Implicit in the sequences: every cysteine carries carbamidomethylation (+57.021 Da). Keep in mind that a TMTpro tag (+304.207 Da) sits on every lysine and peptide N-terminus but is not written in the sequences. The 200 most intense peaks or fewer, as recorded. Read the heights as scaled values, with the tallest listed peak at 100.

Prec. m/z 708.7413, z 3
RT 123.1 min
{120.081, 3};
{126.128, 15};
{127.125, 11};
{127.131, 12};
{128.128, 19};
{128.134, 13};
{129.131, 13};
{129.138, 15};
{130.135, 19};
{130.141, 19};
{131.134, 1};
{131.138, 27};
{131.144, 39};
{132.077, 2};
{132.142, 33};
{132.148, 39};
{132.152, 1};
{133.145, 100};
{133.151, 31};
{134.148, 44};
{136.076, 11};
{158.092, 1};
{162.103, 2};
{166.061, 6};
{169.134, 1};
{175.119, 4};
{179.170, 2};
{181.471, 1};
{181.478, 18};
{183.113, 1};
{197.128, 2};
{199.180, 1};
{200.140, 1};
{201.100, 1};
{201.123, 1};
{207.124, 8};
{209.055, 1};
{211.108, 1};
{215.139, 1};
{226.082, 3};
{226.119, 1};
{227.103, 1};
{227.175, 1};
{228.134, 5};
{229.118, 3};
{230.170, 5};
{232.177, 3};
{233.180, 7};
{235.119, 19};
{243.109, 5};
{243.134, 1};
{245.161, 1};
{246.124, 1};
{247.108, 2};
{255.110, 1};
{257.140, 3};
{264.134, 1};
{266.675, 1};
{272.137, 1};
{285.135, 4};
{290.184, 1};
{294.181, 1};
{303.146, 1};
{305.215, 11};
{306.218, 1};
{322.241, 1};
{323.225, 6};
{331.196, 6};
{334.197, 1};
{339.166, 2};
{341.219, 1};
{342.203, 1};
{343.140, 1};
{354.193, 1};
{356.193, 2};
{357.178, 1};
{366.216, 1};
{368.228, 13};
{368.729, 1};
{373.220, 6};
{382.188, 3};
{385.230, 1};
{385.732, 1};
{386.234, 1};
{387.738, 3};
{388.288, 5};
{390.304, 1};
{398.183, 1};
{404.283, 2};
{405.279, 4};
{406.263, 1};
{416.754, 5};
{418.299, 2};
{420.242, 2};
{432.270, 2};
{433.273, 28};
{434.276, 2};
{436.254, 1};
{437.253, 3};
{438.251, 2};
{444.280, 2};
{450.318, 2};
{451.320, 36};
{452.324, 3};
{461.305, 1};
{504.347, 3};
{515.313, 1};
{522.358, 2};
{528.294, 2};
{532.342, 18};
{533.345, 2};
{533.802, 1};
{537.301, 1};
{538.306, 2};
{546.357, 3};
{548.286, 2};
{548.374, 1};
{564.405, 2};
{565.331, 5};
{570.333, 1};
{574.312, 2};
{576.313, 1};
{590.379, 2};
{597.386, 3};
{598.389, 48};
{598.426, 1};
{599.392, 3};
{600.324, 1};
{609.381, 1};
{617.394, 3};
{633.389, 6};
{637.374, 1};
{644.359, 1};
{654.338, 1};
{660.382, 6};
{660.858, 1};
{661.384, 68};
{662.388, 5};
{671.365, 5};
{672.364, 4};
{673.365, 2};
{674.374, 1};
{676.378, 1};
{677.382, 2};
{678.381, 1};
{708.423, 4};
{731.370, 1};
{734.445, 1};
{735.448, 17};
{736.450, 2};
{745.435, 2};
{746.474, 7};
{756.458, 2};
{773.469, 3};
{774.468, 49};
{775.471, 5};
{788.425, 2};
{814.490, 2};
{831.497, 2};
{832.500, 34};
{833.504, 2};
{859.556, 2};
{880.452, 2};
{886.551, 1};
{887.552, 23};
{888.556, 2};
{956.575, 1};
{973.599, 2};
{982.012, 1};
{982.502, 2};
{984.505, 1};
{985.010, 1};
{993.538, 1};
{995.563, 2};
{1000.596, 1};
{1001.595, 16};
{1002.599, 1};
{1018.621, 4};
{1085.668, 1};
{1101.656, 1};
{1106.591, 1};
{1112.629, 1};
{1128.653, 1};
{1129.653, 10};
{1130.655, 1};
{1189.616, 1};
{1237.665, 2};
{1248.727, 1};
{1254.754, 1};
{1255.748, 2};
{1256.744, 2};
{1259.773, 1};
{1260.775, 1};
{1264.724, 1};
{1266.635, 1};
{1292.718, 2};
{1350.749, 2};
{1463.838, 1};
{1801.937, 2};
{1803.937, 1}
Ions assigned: 133.145 (tag reporter), 661.384 (b3), 774.468 (b4), 598.389 (y2), 134.148 (tag reporter), 131.144 (tag reporter), 132.148 (tag reporter), 451.320 (y1), 832.500 (y4), 132.142 (tag reporter), 133.151 (tag reporter), 433.273 (b1), 131.138 (tag reporter), 887.552 (b5), 235.119 (internal PH), 130.141 (tag reporter), 130.135 (tag reporter), 128.128 (tag reporter), 532.342 (b2), 735.448 (y3), 1001.595 (b6), 126.128 (tag reporter), 129.138 (tag reporter), 368.228 (y3^2+), 129.131 (tag reporter), 128.134 (tag reporter), 127.131 (tag reporter), 127.125 (tag reporter), 136.076 (Y immonium), 305.215 (intact tag), 1129.653 (b7), 207.124 (internal PH-CO), 746.474 (a4), 633.389 (a3), 228.134 (internal LN), 243.109 (internal NQ), 416.754 (y4^2+), 662.388 (b3 M+1), 775.471 (b4 M+1), 285.135 (internal HF), 405.279 (a1), 599.392 (y2 M+1), 257.140 (internal HF-CO), 504.347 (a2), 120.081 (F immonium), 229.118 (internal VE), 452.324 (y1 M+1), 382.188 (internal PHF), 995.563 (y5), 833.504 (y4 M+1), 973.599 (a6), 1292.718 (b8), 356.193 (internal LNQ), 1237.665 (y7), 859.556 (a5), 756.458 (b4-H2O), 434.276 (b1 M+1), 788.425 (y10-NH3^2+), 736.450 (y3 M+1), 533.345 (b2 M+1), 888.556 (b5 M+1), 1350.749 (y8), 814.490 (y4-H2O), 342.203 (internal VEI), 398.183 (internal YPH), 215.139 (internal EI-CO), 1112.629 (b7-NH3), 1002.599 (b6 M+1), 368.729 (y3^2+ M+1), 341.219 (internal ILN), 1101.656 (a7), 227.175 (internal IL), 1264.724 (a8), 199.180 (internal IL-CO), 201.123 (internal VE-CO), 1106.591 (y6-NH3), 243.134 (internal EI), 211.108 (internal VE-H2O), 200.140 (internal LN-CO), 515.313 (b2-NH3), 1130.655 (b7 M+1), 132.152 (tag reporter), 306.218 (intact tag M+1), 1463.838 (y9), 131.134 (tag reporter), 644.359 (b3-NH3)
Match: QVEILNQYPHFK
Estimated confidence: firm, 99%
Chemical formula: C87[13C]14H156N20[15N]4O25
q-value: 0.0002
From protein: Epoxide hydrolase 1 (Ephx1, Q9D379)
Protein's organism: Mus musculus
Residues the ladder does not order: none

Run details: Organisms in this study: Homo sapiens and Mus musculus. Enzyme: trypsin. The peptide ions were fragmented by HCD; the mass spectrometer was Orbitrap Eclipse.